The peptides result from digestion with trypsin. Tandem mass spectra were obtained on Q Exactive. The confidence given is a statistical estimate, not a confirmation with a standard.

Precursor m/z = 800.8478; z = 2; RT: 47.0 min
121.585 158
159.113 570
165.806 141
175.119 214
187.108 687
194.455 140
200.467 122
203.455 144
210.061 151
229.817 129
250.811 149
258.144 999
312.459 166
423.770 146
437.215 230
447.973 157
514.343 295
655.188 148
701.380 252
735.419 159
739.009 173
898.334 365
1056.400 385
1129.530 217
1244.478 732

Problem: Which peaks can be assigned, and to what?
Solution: 159.113 (a2) | 175.119 (y1) | 187.108 (b2) | 258.144 (b3) | 437.215 (y3) | 898.334 (y7) | 1056.400 (y9) | 1244.478 (y11)

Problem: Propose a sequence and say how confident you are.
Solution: SVAVSTGTGEC[Carbamidomethyl]DFDR
Confidence: very high

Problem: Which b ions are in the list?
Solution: b2 and b3.